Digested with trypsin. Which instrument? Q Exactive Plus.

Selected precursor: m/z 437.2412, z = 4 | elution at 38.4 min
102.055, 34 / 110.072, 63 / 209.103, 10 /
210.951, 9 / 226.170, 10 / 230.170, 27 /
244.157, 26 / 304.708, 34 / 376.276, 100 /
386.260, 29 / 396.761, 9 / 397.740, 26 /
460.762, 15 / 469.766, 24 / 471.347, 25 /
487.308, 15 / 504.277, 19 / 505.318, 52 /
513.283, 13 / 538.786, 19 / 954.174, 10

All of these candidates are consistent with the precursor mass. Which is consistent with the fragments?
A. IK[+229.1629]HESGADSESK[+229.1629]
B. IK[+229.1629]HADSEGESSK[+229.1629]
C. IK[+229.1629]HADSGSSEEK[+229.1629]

C; IK[+229.1629]HADSGSSEEK[+229.1629]. Matching the b and y ions to the spectrum gives 3 for A, 4 for B and 7 for C.

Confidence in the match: 99%
Peak identities:
- 376.276: y1+
- 110.072: imm. H
- 505.318: y2+
- 304.708: b3++
- 102.055: imm. E
- 230.170: whole tag
- 397.740: b5++
- 244.157: y2-H2O++
- 471.347: b2+
- 469.766: b7++
- 504.277: b8-H2O++
- 460.762: b7-H2O++
- 487.308: y2-H2O+
- 513.283: b8++
- 209.103: int. HA